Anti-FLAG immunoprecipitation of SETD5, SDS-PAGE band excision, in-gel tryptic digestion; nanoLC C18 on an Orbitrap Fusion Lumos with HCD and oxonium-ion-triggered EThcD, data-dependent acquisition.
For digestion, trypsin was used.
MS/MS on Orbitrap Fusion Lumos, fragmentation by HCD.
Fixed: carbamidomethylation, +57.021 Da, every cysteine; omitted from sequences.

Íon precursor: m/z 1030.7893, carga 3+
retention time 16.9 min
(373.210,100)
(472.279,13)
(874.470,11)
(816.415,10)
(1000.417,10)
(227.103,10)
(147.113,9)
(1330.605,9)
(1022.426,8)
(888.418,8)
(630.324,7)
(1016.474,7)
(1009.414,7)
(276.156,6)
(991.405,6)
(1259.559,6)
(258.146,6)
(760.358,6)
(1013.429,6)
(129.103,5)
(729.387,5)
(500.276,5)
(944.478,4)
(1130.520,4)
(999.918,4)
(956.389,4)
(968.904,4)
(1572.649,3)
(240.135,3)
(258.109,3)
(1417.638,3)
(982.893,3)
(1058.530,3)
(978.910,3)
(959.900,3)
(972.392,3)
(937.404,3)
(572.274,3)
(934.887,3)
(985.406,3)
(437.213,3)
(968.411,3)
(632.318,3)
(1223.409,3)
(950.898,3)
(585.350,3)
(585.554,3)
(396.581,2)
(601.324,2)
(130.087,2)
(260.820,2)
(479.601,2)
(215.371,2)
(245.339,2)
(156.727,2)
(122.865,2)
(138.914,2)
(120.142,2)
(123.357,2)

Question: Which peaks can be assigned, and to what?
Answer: y1 at 147.11, y2 at 276.16, y3 at 373.21, y4 at 472.28, y5 at 601.32, y6 at 729.39, y7 at 816.42, y8 at 944.48, b2 at 258.15, b4 at 500.28, b6 at 760.36, b7 at 888.42, b8 at 1016.47, b9 at 1130.52, b10 at 1259.56, b11 at 1330.61, b12 at 1417.64, y1-H2O at 129.10, y1-NH3 at 130.09, b2-H2O at 240.14, internal-PE at 227.10, internal-EQ at 258.11

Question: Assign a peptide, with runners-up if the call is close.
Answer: KELEMEQQNEASEENNDQQSQEVPEK (high)

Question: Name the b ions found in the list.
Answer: b2, b4, b6, b7, b8, b9, b10, b11 and b12.